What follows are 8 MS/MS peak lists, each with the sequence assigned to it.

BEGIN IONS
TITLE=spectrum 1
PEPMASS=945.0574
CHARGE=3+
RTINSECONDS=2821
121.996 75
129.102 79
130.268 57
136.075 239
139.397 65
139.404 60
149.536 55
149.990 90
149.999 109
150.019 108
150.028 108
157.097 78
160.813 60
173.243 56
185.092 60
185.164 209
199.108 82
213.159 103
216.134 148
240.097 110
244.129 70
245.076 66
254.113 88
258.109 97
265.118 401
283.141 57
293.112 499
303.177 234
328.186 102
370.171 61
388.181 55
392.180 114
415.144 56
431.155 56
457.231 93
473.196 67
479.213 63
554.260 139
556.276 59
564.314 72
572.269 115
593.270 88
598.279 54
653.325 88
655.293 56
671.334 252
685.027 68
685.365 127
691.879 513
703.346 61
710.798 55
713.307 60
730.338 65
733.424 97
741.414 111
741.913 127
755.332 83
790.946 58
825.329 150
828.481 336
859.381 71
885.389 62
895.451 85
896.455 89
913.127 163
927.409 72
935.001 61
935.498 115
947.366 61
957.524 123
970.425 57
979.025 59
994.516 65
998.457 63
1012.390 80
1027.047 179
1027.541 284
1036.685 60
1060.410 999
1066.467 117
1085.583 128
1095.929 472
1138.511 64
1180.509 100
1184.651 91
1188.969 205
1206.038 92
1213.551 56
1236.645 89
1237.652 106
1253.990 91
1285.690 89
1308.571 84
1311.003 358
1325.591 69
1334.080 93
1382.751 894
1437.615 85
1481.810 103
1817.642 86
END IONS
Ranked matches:
- VIDEWAPEEDGEEEEEEDERDQR, fairly confident, 90%
PTMs: none
Explained intensity: 24%
Cleavages seen: 9 of 22
Measured neutral mass: 2832.150 Da
Residues the ladder does not order: V1-I2, P7-E8, E9-D10, G11-D18, E19-D21, Q22-R23
Ion assignments:
185.164: a(2)
213.159: b(2)
303.177: y(2)
328.186: b(3)
431.155: DEW internal
457.231: b(4)
703.346: y(5)
825.329: y(13)²⁺
947.366: y(15)²⁺
1060.410: y(17)²⁺
1095.929: y(18)²⁺
1188.969: y(19)²⁺
1311.003: y(21)²⁺

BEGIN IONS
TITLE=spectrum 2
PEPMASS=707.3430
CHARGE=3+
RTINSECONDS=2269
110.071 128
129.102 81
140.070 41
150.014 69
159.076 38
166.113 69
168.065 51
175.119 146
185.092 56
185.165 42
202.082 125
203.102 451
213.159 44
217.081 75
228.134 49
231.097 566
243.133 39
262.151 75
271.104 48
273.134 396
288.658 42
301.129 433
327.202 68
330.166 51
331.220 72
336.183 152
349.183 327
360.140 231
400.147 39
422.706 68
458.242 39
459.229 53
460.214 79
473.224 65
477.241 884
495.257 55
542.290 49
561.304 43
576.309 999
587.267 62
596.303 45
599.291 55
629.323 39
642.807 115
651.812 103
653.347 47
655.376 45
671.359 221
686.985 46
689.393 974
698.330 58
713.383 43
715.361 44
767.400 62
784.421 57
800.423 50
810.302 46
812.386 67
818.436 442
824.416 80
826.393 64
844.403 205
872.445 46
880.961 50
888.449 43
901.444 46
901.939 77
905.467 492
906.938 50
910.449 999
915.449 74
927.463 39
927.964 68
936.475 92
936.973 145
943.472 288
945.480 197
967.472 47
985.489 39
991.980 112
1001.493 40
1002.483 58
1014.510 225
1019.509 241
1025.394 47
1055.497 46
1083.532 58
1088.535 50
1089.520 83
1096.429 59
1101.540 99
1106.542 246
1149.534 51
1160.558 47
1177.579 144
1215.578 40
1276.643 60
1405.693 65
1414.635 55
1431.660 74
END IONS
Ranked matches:
- HYPVNSITFSSTDPQDRR, fairly confident, 90%
PTMs: none
Explained intensity: 22%
Cleavages seen: 7 of 17
Organism: Homo sapiens
Measured neutral mass: 2119.007 Da
Residues the ladder does not order: P3-V4, N5-S6, I7-D13, P14-D16
Ion assignments:
110.071: imm. H
166.113: y(2)²⁺
175.119: y(1)
273.134: a(2)
301.129: b(2)
331.220: y(2)
336.183: y(5)²⁺
653.347: y(5)-H2O
671.359: y(5)
698.330: b(6)
812.386: y(14)²⁺
901.444: y(16)-H2O²⁺
901.939: y(16)-NH3²⁺
910.449: y(16)²⁺
991.980: y(17)²⁺
1215.578: b(11)-H2O
1431.660: b(13)-H2O

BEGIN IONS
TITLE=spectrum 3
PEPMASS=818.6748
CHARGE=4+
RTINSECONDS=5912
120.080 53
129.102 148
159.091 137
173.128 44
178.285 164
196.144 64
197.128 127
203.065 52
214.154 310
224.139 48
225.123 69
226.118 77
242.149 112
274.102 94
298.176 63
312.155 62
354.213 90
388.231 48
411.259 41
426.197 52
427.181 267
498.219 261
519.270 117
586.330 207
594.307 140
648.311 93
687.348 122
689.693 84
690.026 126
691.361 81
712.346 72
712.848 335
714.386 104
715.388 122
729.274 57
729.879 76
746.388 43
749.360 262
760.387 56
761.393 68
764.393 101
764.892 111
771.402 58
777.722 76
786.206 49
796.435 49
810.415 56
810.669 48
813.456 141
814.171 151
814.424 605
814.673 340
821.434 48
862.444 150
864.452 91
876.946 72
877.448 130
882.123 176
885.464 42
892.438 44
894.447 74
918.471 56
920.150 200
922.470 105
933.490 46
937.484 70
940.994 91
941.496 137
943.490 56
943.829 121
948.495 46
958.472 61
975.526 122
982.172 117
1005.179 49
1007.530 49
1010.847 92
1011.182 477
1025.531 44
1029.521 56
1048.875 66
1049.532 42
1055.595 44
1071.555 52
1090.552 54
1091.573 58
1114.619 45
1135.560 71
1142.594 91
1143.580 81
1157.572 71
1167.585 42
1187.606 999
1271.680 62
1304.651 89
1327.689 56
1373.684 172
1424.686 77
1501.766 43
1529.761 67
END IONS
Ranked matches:
- QLSDAISIIGREDFPQKWPDLLTEMVNR, confident, 99%
PTMs: none
Explained intensity: 57%
Cleavages seen: 14 of 27
Organism: Homo sapiens
Measured neutral mass: 3270.670 Da
Residues the ladder does not order: Q1-L2, S3-D4, A5-I6, S7-I9, G10-D13, F14-K17, V26-R28
Ion assignments:
120.080: imm. F
159.091: imm. W
203.065: SD internal
214.154: a(2)
224.139: b(2)-H2O
225.123: b(2)-NH3
226.118: PQ internal
242.149: b(2)
274.102: SDA internal
312.155: b(3)-NH3
354.213: PQK internal
388.231: y(3)
426.197: b(4)-H2O
427.181: b(4)-NH3
498.219: b(5)-NH3
519.270: y(4)
594.307: y(10)²⁺
648.311: y(5)
687.348: y(11)²⁺
749.360: y(6)
764.393: b(14)-H2O²⁺
764.892: b(14)-H2O²⁺ isotope
777.722: y(19)³⁺
814.171: p-H2O⁴⁺
814.424: p-NH3⁴⁺
814.673: p-NH3⁴⁺ isotope
862.444: y(7)
876.946: b(16)-H2O²⁺
877.448: b(16)-NH3²⁺
882.123: y(22)³⁺
918.471: b(24)³⁺
937.484: y(15)²⁺
940.994: b(17)-H2O²⁺
941.496: b(17)-NH3²⁺
943.490: y(24)³⁺
943.829: y(24)³⁺ isotope
975.526: y(8)
1010.847: y(26)³⁺
1090.552: y(9)
1091.573: b(19)²⁺
1157.572: y(19)-NH3²⁺
1187.606: y(10)
1373.684: y(11)

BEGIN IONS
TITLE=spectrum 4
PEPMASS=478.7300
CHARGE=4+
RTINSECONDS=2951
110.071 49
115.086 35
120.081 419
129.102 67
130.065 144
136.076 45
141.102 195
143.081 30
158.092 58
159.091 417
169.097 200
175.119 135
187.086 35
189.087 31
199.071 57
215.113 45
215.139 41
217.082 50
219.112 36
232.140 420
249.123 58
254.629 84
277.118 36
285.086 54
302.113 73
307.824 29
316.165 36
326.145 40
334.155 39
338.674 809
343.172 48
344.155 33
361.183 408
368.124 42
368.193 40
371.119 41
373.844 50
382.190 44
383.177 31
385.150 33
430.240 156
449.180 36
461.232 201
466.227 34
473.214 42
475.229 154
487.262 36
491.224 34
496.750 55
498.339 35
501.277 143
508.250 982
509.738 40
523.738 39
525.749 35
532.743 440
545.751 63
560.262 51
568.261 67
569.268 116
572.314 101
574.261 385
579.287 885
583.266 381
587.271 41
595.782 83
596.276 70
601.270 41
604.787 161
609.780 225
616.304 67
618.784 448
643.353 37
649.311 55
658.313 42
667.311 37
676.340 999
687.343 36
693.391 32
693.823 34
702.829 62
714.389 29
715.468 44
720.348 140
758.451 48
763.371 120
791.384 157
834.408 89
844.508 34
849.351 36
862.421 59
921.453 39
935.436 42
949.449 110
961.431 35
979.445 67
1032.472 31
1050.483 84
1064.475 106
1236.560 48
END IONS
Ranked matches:
- SKRDEFWDTAPAFEGR, confident, 99%
PTMs: none
Explained intensity: 73%
Cleavages seen: 12 of 15
Measured neutral mass: 1910.891 Da
Residues the ladder does not order: S1-D4
Ion assignments:
120.081: imm. F
141.102: AP-CO internal
158.092: y(1)-NH3
159.091: imm. W
169.097: AP internal
175.119: y(1)
189.087: DT-CO internal
199.071: DT-H2O internal
215.113: y(2)-NH3
217.082: DT internal
219.112: AF internal
232.140: y(2)
249.123: EF-CO internal
254.629: y(4)²⁺
277.118: EF internal
302.113: WD internal
316.165: PAF internal
334.155: FW internal
338.674: y(6)²⁺
343.172: y(3)-H2O
344.155: y(3)-NH3
361.183: y(3)
382.190: b(6)²⁺
449.180: FWD internal
466.227: b(7)-H2O²⁺
475.229: b(7)²⁺
487.262: b(4)
491.224: y(4)-NH3
508.250: y(4)
523.738: b(8)-H2O²⁺
532.743: b(8)²⁺
574.261: b(9)-H2O²⁺
579.287: y(5)
583.266: b(9)²⁺
609.780: b(10)-H2O²⁺
616.304: b(5)
618.784: b(10)²⁺
667.311: b(11)²⁺
676.340: y(6)
693.823: b(12)-H2O²⁺
702.829: b(12)²⁺
763.371: b(6)
921.453: a(7)
949.449: b(7)
1064.475: b(8)
1236.560: b(10)

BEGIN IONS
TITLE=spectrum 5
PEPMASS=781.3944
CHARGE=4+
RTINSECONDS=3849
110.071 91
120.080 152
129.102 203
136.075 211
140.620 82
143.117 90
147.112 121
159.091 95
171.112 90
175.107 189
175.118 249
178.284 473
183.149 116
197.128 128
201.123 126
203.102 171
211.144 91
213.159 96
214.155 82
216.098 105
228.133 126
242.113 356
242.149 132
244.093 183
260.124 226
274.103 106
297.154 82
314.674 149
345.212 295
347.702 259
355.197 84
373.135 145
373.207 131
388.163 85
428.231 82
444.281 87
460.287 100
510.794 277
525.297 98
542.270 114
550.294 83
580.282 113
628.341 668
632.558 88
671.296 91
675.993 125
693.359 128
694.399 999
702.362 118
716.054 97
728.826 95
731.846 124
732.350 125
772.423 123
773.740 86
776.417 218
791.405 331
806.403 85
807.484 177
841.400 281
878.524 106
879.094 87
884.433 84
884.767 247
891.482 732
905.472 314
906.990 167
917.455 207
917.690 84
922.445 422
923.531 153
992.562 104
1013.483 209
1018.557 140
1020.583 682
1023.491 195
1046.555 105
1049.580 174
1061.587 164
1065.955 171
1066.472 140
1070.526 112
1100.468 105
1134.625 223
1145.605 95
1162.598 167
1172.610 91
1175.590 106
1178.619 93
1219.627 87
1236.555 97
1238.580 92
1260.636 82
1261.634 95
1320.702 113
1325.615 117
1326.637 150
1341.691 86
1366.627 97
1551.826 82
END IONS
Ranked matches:
- TTGIVMDSGDGVTHTVPIYEGNALPHATLR, confident, 99%
PTMs: none
Explained intensity: 31%
Cleavages seen: 16 of 29
Measured neutral mass: 3121.548 Da
Residues the ladder does not order: D7-D10, G11-V16, P17-I18, P25-H26, A27-L29
Ion assignments:
110.071: imm. H
136.075: imm. Y
175.107: a(2)
175.118: y(1)
203.102: b(2)
242.113: b(3)-H2O
260.124: b(3)
345.212: a(4)
347.702: y(6)²⁺
355.197: b(4)-H2O
373.207: b(4)
460.287: y(4)
525.297: y(10)²⁺
694.399: y(6)
716.054: y(20)³⁺
776.417: y(14)²⁺
807.484: y(7)
878.524: y(8)
884.433: y(25)³⁺
884.767: y(25)³⁺ isotope
917.455: y(26)³⁺
992.562: y(9)
1049.580: y(10)
1178.619: y(11)
1260.636: y(24)²⁺
1341.691: y(12)
1551.826: y(14)

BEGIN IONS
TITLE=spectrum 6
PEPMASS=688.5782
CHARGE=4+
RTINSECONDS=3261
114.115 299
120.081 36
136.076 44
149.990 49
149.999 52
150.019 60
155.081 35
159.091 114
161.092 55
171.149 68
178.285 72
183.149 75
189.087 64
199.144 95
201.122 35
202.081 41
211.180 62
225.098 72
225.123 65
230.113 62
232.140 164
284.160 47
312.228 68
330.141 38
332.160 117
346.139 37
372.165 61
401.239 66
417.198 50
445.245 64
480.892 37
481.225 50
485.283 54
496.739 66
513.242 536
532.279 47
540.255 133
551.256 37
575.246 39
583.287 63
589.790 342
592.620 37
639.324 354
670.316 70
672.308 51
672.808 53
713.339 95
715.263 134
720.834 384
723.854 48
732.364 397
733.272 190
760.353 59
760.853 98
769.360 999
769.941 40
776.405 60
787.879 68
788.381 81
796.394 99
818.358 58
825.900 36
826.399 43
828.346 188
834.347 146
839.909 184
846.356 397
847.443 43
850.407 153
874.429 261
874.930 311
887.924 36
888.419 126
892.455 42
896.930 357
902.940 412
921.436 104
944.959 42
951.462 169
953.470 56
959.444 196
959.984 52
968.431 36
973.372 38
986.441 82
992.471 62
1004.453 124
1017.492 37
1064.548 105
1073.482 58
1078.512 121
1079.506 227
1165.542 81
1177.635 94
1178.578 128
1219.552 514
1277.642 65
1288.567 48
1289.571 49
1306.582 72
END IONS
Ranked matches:
- TSLDTSNDLGPLPPGWEERTHTDGR, fairly confident, 90%
PTMs: none
Explained intensity: 35%
Cleavages seen: 10 of 24
Organism: Homo sapiens
Measured neutral mass: 2750.284 Da
Residues the ladder does not order: T1-S2, L3-D4, T5-D8, G15-D23, G24-R25
Ion assignments:
159.091: imm. W
161.092: a(2)
189.087: b(2)
232.140: y(2)
284.160: b(3)-H2O
330.141: y(3)-NH3
417.198: b(4)
480.892: y(12)³⁺
481.225: y(12)³⁺ isotope
513.242: y(13)³⁺
583.287: y(15)³⁺
672.308: y(11)²⁺
672.808: y(11)²⁺ isotope
720.834: y(12)²⁺
760.353: y(13)-H2O²⁺
760.853: y(13)-NH3²⁺
769.360: y(13)²⁺
825.900: y(14)²⁺
826.399: y(14)²⁺ isotope
834.347: b(8)
874.429: y(15)²⁺
874.930: y(15)²⁺ isotope
902.940: y(16)²⁺
986.441: b(10)-H2O
1004.453: b(10)

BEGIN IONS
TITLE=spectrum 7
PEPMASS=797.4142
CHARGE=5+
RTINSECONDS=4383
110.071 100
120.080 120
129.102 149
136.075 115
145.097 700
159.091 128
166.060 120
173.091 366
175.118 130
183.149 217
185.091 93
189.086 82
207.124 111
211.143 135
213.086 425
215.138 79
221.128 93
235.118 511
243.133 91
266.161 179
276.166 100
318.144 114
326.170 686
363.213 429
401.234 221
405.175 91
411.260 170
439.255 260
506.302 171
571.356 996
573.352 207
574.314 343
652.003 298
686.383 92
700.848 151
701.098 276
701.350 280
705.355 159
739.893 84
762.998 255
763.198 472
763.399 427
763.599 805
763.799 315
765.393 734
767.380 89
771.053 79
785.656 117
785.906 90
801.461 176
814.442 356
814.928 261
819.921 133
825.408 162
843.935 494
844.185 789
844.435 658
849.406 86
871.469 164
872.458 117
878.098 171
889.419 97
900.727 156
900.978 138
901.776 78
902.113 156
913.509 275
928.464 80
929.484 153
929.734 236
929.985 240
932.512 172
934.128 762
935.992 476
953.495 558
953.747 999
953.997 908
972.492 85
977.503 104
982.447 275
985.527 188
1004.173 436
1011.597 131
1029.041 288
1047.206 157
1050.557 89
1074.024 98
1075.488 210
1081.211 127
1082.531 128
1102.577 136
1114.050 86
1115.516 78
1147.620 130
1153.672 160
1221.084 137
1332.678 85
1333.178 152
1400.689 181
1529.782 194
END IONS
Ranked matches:
- TAPDLLPHKPLPASAYIEDGRFDLSMPHVQDPSLVR, fairly confident, 90%
PTMs: none
Explained intensity: 39%
Cleavages seen: 15 of 35
Organism: Homo sapiens
Measured neutral mass: 3982.035 Da
Residues the ladder does not order: T1-A2, P3-K9, P10-L11, S14-A15, I17-D19, G20-D23, L24-M26, P27-H28, P32-V35
Ion assignments:
110.071: imm. H
120.080: imm. F
136.075: imm. Y
145.097: a(2)
173.091: b(2)
175.118: y(1)
326.170: PDL internal
363.213: PHK internal
439.255: PDLL internal
571.356: y(5)
573.352: PHKPL internal
574.314: y(10)²⁺
652.003: y(17)³⁺
686.383: y(6)
739.893: y(13)²⁺
762.998: y(34)⁵⁺
763.198: y(34)⁵⁺ isotope
763.399: y(34)⁵⁺ 2nd isotope
763.599: y(34)⁵⁺ 3rd isotope
771.053: y(20)³⁺
814.442: y(7)
825.408: y(21)³⁺
878.098: y(23)³⁺
901.776: y(24)³⁺
902.113: y(24)³⁺ isotope
913.509: y(8)
934.128: y(25)³⁺
977.503: y(17)²⁺
1004.173: y(27)³⁺
1147.620: y(10)
1400.689: y(25)²⁺

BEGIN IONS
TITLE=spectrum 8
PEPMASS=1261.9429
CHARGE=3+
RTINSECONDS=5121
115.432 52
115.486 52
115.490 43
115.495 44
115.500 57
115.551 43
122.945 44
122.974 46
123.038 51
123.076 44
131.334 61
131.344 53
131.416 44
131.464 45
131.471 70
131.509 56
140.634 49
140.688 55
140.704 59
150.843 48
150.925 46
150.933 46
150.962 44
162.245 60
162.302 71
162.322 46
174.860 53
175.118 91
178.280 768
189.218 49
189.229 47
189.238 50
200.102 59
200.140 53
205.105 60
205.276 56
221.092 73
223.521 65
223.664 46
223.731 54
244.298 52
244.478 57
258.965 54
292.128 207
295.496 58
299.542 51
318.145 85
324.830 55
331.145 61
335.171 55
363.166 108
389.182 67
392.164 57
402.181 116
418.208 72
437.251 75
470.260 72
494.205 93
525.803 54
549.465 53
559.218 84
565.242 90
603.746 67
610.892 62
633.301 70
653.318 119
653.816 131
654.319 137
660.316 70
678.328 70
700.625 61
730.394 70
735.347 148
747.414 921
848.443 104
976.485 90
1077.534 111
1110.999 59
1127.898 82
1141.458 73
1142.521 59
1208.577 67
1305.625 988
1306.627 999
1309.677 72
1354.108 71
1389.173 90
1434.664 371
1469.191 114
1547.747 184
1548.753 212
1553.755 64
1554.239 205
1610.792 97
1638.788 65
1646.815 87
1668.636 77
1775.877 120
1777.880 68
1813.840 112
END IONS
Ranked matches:
- YGAAMALGIC[Carbamidomethyl]C[Carbamidomethyl]AGTGNKEAINLLEPMTNDPVNYVR, confident, 99%
PTMs: carbamidomethylation on C10 and carbamidomethylation on C11
Explained intensity: 53%
Cleavages seen: 17 of 34
Organism: Homo sapiens
Measured neutral mass: 3782.807 Da
Residues the ladder does not order: Y1-G2, C10-L22, N28-D29, P30-N32, Y33-V34
Ion assignments:
175.118: y(1)
200.102: GAA internal
221.092: b(2)
292.128: b(3)
331.145: GIC[Carbamidomethyl] internal
335.171: a(4)
363.166: b(4)
437.251: y(3)
470.260: NLLE internal
494.205: b(5)
559.218: PMTND internal
565.242: b(6)
653.318: y(11)²⁺
653.816: y(11)²⁺ isotope
654.319: y(11)²⁺ 2nd isotope
660.316: b(7)-H2O
678.328: b(7)
730.394: y(6)-NH3
735.347: b(8)
747.414: y(6)
848.443: b(9)
976.485: y(8)
1077.534: y(9)
1208.577: y(10)
1305.625: y(11)
1306.627: y(11) isotope
1434.664: y(12)
1547.747: y(13)
1548.753: y(13) isotope
1553.755: y(28)²⁺

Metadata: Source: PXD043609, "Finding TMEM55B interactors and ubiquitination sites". Biological source: Homo sapiens. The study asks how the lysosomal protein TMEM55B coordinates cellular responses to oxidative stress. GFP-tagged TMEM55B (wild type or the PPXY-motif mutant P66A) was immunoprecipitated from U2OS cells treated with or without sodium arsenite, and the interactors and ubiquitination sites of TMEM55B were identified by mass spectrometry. The sample: strain: U2OS; material: cells; genotype: overexpression of TMEM55B-GFP; extract: GFP immunoprecipitation, gel bands. Proteins were subjected to digestion with trypsin. MS2 spectra: HCD, acquired on Orbitrap Fusion Lumos.